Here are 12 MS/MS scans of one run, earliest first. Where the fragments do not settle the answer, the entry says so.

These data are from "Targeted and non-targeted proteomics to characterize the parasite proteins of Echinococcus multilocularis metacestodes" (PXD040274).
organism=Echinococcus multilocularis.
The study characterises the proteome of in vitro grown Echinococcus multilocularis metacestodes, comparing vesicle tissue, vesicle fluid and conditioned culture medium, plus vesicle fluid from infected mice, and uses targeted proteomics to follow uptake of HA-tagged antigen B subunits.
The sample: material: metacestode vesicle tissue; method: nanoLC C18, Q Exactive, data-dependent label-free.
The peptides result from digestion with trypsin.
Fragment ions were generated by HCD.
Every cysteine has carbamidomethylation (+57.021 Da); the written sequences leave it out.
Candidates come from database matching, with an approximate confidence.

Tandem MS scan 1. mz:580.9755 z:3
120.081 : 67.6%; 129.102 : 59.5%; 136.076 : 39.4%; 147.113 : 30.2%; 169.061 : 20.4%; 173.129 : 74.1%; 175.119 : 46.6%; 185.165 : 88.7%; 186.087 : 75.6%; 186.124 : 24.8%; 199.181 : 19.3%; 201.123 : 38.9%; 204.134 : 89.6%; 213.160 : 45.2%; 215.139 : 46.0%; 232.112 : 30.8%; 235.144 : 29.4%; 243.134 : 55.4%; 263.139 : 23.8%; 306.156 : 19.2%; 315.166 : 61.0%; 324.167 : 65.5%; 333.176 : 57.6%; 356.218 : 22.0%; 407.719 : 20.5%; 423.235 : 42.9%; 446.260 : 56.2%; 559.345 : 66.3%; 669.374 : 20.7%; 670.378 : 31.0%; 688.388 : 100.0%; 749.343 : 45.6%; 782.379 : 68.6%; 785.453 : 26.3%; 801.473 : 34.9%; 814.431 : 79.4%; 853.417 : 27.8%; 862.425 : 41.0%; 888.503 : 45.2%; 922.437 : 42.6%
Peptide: LVVTSFYDPNKYHR via the M+2 peak
Reliability: 30%
Measured neutral mass: 1739.905 Da (M+2 peak)
Fragment annotation: [(120.08, "immonium F"), (136.08, "immonium Y"), (175.12, "y1"), (185.17, "a2"), (213.16, "b2"), (407.72, "y6^2+"), (814.43, "y6")]

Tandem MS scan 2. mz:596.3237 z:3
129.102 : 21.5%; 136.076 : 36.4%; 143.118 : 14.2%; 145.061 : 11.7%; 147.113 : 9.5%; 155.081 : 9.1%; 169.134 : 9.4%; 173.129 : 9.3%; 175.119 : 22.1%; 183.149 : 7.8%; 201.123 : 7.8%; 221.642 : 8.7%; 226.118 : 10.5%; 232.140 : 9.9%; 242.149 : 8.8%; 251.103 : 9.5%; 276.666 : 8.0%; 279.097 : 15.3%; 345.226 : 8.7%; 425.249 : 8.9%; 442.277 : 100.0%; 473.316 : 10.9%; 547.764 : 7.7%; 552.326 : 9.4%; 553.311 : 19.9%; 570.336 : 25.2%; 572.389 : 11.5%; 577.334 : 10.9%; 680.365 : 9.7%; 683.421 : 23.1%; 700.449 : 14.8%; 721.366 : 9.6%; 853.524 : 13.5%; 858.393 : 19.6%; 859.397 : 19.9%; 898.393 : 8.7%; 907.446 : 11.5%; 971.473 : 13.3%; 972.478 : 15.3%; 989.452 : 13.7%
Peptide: SGEDTNKSLGLLQPLGR via the M+2 peak
Reliability: 99%
Bonds covered: 9 of 16; Protein: Synaptic vesicle membrane protein VAT 1 (EmuJ_000935200, A0A068YH49); Measured neutral mass: 1785.949 Da (M+2 peak)
Fragment annotation: [(145.06, "b2"), (173.13, "int(SL-CO)"), (175.12, "y1"), (201.12, "int(SL)"), (221.64, "y4^2+"), (226.12, "int(QP)"), (232.14, "y2"), (242.15, "int(LQ)"), (345.23, "y3"), (425.25, "y4-NH3"), (442.28, "y4"), (553.31, "y5-NH3"), (570.34, "y5"), (683.42, "y6"), (853.52, "y8"), (989.45, "b10")]

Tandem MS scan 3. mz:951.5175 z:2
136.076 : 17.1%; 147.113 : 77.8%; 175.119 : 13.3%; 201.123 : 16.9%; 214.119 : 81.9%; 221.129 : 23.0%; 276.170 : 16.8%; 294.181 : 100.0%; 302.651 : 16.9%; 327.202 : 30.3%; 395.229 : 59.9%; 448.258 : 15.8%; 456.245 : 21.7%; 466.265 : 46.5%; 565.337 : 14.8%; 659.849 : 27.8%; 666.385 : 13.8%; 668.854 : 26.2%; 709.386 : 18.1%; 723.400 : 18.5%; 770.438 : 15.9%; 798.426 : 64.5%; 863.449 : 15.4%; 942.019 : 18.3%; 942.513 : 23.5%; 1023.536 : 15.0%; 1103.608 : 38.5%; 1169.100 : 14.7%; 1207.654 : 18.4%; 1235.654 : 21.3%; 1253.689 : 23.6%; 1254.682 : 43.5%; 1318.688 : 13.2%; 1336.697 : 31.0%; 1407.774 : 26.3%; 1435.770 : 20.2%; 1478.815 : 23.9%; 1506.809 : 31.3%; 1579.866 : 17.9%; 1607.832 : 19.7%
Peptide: VNLEWRPPGSVTVATFK via the M+1 peak
Reliability: 99%
Bonds covered: 10 of 16; Protein: Chromatin assembly factor 1 subunit b (EmuJ_000461100, A0A068Y5B3); Measured neutral mass: 1901.020 Da (M+1 peak)
Fragment annotation: [(147.11, "y1"), (201.12, "int(VT)"), (214.12, "b2"), (276.17, "y2-H2O"), (294.18, "y2"), (327.20, "b3"), (395.23, "y3"), (448.26, "y4-H2O"), (456.25, "b4"), (466.27, "y4"), (565.34, "y5"), (659.85, "b12-H2O^2+"), (666.39, "y6"), (668.85, "b12^2+"), (709.39, "b13-H2O^2+"), (723.40, "y13^2+"), (798.43, "b6"), (942.02, "parent-H2O^2+"), (942.51, "parent-NH3^2+"), (1103.61, "y11"), (1207.65, "a11"), (1235.65, "b11"), (1318.69, "b12-H2O"), (1336.70, "b12"), (1407.77, "a13"), (1435.77, "b13"), (1478.82, "a14"), (1506.81, "b14")]

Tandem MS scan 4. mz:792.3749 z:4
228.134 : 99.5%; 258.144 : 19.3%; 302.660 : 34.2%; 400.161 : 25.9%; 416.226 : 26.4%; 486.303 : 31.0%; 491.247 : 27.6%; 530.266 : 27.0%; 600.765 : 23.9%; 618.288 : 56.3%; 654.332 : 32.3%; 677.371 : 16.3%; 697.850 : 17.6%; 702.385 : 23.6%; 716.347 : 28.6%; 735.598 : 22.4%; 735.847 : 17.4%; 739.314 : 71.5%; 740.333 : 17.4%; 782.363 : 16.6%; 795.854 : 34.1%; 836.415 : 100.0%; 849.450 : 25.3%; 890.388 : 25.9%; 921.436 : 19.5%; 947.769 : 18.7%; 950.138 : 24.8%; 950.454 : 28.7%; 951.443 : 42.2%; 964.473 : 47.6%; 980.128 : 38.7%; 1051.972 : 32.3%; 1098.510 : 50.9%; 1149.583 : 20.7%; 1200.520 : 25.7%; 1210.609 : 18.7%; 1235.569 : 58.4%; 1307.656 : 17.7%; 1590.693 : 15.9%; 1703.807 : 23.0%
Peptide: VQPPYRPEETDDYNLIHFDPTFTNEK via the M+1 peak
Reliability: 85%
Next best: VQPPYRPEETDDYN(deam)LIHFDPTFTNEK (5%)
Either deamidation, or the instrument picked a heavier isotope.
Bonds covered: 8 of 25; Protein: protein kinase C (EmuJ_000455600, A0A068Y4V8); Measured neutral mass: 3165.470 Da (M+1 peak)
Fragment annotation (best match): [(228.13, "b2"), (258.14, "y2-H2O"), (400.16, "int(HFD)"), (491.25, "y4"), (618.29, "y10^2+"), (795.85, "b13^2+"), (836.42, "y7"), (947.77, "y23^3+"), (951.44, "y8"), (980.13, "y24^3+"), (1098.51, "y9"), (1235.57, "y10"), (1590.69, "b13")]

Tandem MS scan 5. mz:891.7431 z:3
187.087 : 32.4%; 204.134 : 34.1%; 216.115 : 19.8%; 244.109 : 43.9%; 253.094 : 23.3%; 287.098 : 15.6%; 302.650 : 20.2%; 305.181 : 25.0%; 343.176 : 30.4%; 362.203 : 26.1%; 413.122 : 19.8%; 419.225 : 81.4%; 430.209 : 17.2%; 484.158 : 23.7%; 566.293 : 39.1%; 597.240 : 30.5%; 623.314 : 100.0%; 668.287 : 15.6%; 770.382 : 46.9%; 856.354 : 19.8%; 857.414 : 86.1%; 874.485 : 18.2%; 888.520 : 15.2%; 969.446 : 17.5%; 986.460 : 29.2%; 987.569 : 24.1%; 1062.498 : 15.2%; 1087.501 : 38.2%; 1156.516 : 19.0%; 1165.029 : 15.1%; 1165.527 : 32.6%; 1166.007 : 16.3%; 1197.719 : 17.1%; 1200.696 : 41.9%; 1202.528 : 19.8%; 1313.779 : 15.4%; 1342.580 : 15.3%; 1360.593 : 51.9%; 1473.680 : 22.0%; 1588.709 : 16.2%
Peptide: VGWSTALACHDIGTDTESFGFGGTGK via the M+2 peak
Reliability: 99%
Bonds covered: 16 of 25; Protein: ATP-dependent RNA helicase (EmuJ_000545600, A0A068Y0A4); Measured neutral mass: 2672.207 Da (M+2 peak)
Fragment annotation: [(204.13, "y2"), (244.11, "int(GW)"), (253.09, "int(HD)"), (305.18, "y3"), (343.18, "b3"), (362.20, "y4"), (413.12, "int(CHD)"), (419.23, "y5"), (430.21, "b4"), (484.16, "int(ACHD)"), (566.29, "y6"), (623.31, "y7"), (770.38, "y8"), (857.41, "y9"), (986.46, "y10"), (1087.50, "y11"), (1156.52, "y23-NH3^2+"), (1165.03, "y23^2+"), (1165.53, "y23^2+ isotope"), (1202.53, "y12"), (1342.58, "y14-H2O"), (1360.59, "y14"), (1473.68, "y15"), (1588.71, "y16")]

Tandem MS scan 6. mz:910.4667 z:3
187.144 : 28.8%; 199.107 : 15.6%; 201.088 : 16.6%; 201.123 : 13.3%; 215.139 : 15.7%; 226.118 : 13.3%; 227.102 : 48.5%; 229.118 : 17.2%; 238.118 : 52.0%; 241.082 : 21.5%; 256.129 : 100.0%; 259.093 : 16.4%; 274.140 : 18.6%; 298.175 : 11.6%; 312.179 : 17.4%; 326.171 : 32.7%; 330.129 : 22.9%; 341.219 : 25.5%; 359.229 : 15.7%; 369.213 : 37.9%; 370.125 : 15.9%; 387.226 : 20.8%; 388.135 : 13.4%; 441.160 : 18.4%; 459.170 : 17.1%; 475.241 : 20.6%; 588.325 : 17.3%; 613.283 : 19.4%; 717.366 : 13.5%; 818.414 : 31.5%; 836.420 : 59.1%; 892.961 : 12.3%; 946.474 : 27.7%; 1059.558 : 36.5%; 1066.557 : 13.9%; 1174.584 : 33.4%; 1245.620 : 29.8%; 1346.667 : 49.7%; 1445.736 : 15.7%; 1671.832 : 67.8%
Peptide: ATTIVEEEALPEVTADLQTELYHR via the M+1 peak
Reliability: 90%
Bonds covered: 15 of 23; Protein: Lin1 protein (EmuJ_000992100, A0A068YJ47); Measured neutral mass: 2728.378 Da (M+1 peak)
Fragment annotation: [(187.14, "int(TI-CO)"), (199.11, "int(PE-CO)"), (201.09, "int(EA)"), (201.12, "int(VT)"), (215.14, "int(TI)"), (227.10, "int(PE)"), (229.12, "int(VE)"), (241.08, "int(EE-H2O)"), (256.13, "b3-H2O"), (259.09, "int(EE)"), (274.14, "b3"), (312.18, "y2"), (326.17, "int(PEV)"), (330.13, "int(EEA)"), (359.23, "a4"), (369.21, "b4-H2O"), (370.13, "int(EEE-H2O)"), (387.23, "b4"), (388.14, "int(EEE)"), (459.17, "int(EEEA)"), (475.24, "y3"), (588.33, "y4"), (613.28, "int(PEVTAD)"), (717.37, "y5"), (818.41, "y6"), (836.42, "y14^2+"), (892.96, "y15^2+"), (946.47, "y7"), (1059.56, "y8"), (1174.58, "y9"), (1245.62, "y10"), (1346.67, "y11"), (1445.74, "y12"), (1671.83, "y14")]

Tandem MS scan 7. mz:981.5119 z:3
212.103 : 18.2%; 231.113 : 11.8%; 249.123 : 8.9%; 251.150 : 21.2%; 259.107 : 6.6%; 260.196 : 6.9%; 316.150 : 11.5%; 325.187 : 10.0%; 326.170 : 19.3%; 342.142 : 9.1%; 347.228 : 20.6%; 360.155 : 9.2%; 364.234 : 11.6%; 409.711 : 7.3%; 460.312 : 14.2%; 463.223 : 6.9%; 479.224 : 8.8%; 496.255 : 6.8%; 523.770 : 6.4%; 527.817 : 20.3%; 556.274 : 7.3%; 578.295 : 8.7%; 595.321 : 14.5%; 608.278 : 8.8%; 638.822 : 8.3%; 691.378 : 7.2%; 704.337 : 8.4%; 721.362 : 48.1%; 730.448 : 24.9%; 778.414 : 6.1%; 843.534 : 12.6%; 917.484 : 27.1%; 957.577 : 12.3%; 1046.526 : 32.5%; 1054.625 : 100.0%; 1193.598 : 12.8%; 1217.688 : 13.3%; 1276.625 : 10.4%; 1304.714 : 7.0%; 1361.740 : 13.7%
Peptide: IHINNEPVEFTVDAGSYPNLGNVLSIK via the M+2 peak
Reliability: 99%
Bonds covered: 17 of 26; Protein: Leukotriene A 4 hydrolase (EmuJ_000972400, A0A068YFE2); Measured neutral mass: 2941.514 Da (M+2 peak)
Fragment annotation: [(212.10, "int(PN)"), (231.11, "int(FT-H2O)"), (249.12, "int(FT)"), (251.15, "b2"), (260.20, "y2"), (316.15, "int(TVD)"), (325.19, "int(PNL)"), (326.17, "int(EPV)"), (347.23, "y3"), (364.23, "b3"), (409.71, "b7^2+"), (460.31, "y4"), (496.26, "int(PNLGN)"), (523.77, "b9^2+"), (527.82, "y10^2+"), (595.32, "int(PNLGNV)"), (638.82, "b11-H2O^2+"), (704.34, "b6-NH3"), (721.36, "b6"), (730.45, "y7"), (843.53, "y8"), (917.48, "b8"), (957.58, "y9"), (1046.53, "b9"), (1054.63, "y10"), (1193.60, "b10"), (1217.69, "y11"), (1276.63, "b11-H2O"), (1304.71, "y12"), (1361.74, "y13")]

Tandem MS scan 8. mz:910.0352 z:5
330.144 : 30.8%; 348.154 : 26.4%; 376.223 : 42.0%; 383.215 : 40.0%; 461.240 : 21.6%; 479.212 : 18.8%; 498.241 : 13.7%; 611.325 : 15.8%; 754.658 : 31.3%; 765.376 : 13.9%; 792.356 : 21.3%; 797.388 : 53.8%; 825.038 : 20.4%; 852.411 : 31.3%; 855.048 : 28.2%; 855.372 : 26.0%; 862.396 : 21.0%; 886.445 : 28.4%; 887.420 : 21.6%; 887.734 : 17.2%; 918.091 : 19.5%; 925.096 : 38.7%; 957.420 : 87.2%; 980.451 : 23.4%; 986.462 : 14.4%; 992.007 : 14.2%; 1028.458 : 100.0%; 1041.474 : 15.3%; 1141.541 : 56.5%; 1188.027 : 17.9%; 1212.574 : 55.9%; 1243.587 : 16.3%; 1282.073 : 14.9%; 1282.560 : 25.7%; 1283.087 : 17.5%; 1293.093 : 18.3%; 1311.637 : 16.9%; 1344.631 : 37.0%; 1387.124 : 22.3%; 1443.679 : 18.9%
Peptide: STPSGHCDEPEKPSIHYFHQDIPIPSYLVALACGELDHAR via the M+2 peak
Reliability: 90%
Bonds covered: 12 of 39; Protein: Leukotriene A 4 hydrolase (EmuJ_000972400, A0A068YFE2); Measured neutral mass: 4545.140 Da (M+2 peak)
Fragment annotation: [(330.14, "int(PSY-H2O)"), (348.15, "int(PSY)"), (376.22, "int(YLV)"), (383.22, "y3"), (461.24, "int(IPSY)"), (479.21, "y8^2+"), (498.24, "y4"), (611.33, "y5"), (797.39, "y7"), (855.05, "b22^3+"), (886.45, "y16^2+"), (925.10, "b24^3+"), (957.42, "y8"), (986.46, "b26^3+"), (1028.46, "y9"), (1141.54, "y10"), (1212.57, "y11"), (1282.07, "b22^2+"), (1311.64, "y12"), (1387.12, "b24^2+")]

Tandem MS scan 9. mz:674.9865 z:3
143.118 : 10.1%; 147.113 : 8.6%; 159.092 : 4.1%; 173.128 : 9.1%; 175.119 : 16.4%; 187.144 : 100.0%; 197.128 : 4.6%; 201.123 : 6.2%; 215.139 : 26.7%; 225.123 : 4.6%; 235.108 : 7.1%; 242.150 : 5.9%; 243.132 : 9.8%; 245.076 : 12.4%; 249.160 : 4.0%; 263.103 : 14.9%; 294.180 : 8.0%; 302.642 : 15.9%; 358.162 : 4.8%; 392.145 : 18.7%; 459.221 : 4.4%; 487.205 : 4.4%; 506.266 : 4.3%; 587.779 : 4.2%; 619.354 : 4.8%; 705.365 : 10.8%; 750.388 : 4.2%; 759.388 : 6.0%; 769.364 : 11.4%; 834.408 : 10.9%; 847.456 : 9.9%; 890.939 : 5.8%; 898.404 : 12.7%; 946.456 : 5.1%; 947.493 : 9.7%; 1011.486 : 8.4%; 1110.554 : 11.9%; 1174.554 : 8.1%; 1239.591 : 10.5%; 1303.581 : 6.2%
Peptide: TLFDEIEYIEGM(ox)KFDR via the M+1 peak
Reliability: 90%
Bonds covered: 6 of 15; Protein: Heat shock protein 60 (EmuJ_001190900, A0A068XUP7); Measured neutral mass: 2021.938 Da (M+1 peak)
Fragment annotation: [(175.12, "y1"), (187.14, "a2"), (197.13, "b2-H2O"), (215.14, "b2"), (225.12, "int(EI-H2O)"), (235.11, "int(FD-CO)"), (243.13, "int(EI)"), (245.08, "int(DE)"), (263.10, "int(FD)"), (358.16, "int(DEI)"), (392.15, "int(FDE)"), (459.22, "b4-H2O"), (487.21, "int(DEIE)"), (587.78, "y9^2+"), (705.37, "y6-CH4SO"), (769.36, "y6"), (834.41, "y7-CH4SO"), (898.40, "y7"), (947.49, "y8-CH4SO"), (1110.55, "y9-CH4SO"), (1174.55, "y9"), (1239.59, "y10-CH4SO"), (1303.58, "y10")]

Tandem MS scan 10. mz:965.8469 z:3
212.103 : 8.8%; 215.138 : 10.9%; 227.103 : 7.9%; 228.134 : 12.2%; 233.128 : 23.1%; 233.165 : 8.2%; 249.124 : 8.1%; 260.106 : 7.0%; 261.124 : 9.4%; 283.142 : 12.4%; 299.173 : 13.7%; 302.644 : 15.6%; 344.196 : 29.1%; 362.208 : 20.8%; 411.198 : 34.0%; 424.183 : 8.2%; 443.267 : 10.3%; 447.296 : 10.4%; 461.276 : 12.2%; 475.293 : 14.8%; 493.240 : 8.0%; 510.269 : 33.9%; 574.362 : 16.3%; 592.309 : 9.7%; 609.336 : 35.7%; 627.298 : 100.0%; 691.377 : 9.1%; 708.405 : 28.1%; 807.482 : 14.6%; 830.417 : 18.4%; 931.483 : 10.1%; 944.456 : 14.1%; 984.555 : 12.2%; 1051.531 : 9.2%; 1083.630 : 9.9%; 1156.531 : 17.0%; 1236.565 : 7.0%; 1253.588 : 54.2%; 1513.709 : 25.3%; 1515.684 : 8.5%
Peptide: LTFIVPNAQVVVVPYPPDNPSNWQAK via the M+2 peak
Reliability: 90%
Bonds covered: 11 of 25; Protein: T-cell immunomodulatory protein (tip, S0ERX7); Measured neutral mass: 2894.519 Da (M+2 peak)
Fragment annotation: [(212.10, "int(PN)"), (215.14, "b2"), (228.13, "int(QV)"), (233.13, "int(PY-CO)"), (249.12, "int(TF)"), (261.12, "int(PY)"), (283.14, "int(PNA)"), (299.17, "int(AQV)"), (344.20, "b3-H2O"), (362.21, "b3"), (411.20, "int(PNAQ)"), (424.18, "int(PPDN)"), (447.30, "a4"), (461.28, "int(TFIV)"), (475.29, "b4"), (510.27, "int(PNAQV)"), (574.36, "b5"), (609.34, "int(PNAQVV)"), (627.30, "y11^2+"), (830.42, "y7"), (944.46, "y8"), (984.56, "b9"), (1083.63, "b10"), (1156.53, "y10"), (1236.57, "y11-NH3"), (1253.59, "y11"), (1513.71, "y13")]

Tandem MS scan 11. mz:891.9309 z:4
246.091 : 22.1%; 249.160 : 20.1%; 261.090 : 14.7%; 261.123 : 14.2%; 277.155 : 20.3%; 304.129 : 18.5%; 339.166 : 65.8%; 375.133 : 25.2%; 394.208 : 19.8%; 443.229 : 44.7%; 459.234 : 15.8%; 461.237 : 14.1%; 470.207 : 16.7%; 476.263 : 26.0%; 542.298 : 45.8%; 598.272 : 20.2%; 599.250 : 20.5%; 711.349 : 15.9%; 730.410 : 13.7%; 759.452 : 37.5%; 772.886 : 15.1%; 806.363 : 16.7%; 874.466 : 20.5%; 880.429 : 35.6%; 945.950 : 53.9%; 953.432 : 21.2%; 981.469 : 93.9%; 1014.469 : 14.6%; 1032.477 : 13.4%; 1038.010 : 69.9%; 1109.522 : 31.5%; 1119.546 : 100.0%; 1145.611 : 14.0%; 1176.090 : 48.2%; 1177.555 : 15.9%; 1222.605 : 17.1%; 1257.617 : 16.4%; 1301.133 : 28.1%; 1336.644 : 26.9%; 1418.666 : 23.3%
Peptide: QINMELYASYLYLAMSQHFDRDDVALPGFR via the M+1 peak
Reliability: 90%
Bonds covered: 13 of 29; Protein: Ferritin (EmuJ_000382200, A0A068Y3H6); Measured neutral mass: 3563.694 Da (M+1 peak)
Fragment annotation: [(246.09, "int(NM)"), (249.16, "int(LY-CO)"), (261.09, "int(ME)"), (277.16, "int(LY)"), (339.17, "b3-NH3"), (375.13, "int(NME)"), (459.23, "y4-NH3"), (470.21, "b4-NH3"), (476.26, "y4"), (598.27, "b5-H2O"), (599.25, "b5-NH3"), (711.35, "b6-H2O"), (759.45, "y7"), (772.89, "y13^2+"), (880.43, "y15^2+"), (945.95, "y16^2+"), (981.47, "y17^2+"), (1032.48, "b9-H2O"), (1038.01, "y18^2+"), (1119.55, "y19^2+"), (1145.61, "y10"), (1176.09, "y20^2+"), (1257.62, "y21^2+"), (1301.13, "y22^2+"), (1336.64, "y23^2+")]

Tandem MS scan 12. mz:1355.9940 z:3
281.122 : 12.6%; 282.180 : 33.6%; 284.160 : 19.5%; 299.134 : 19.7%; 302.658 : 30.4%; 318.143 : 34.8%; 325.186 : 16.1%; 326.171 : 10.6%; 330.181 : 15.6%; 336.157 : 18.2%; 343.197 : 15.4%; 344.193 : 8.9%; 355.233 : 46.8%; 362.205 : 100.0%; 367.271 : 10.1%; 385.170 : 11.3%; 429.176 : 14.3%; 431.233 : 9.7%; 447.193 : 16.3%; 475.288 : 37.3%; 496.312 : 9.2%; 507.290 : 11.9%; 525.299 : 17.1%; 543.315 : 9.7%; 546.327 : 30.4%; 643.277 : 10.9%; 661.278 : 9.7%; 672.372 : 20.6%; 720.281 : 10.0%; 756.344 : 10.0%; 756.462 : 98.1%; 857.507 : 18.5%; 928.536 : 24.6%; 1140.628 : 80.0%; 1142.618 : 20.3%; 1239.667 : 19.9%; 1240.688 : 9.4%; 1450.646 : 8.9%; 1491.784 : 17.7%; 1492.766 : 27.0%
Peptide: LLQTSFVDMENMFELLEDDTSIHDVPDATPLAITGGK via the M+3 peak
Reliability: 85%
Bonds covered: 9 of 36; Protein: ATP-binding cassette sub-family B member 6 (EmuJ_000713700, A0A068YBM0); Measured neutral mass: 4064.960 Da (M+3 peak)
Fragment annotation: [(282.18, "int(PLA)"), (318.14, "int(TSF-H2O)"), (325.19, "int(LQT-H2O)"), (336.16, "int(TSF)"), (343.20, "int(LQT)"), (344.19, "y4-H2O"), (355.23, "b3"), (362.21, "y4"), (385.17, "int(PDAT)"), (475.29, "y5"), (496.31, "int(PLAIT)"), (525.30, "b5-H2O"), (543.32, "b5"), (546.33, "y6"), (672.37, "b6-H2O"), (756.46, "y8"), (857.51, "y9"), (1140.63, "y12"), (1491.78, "y15")]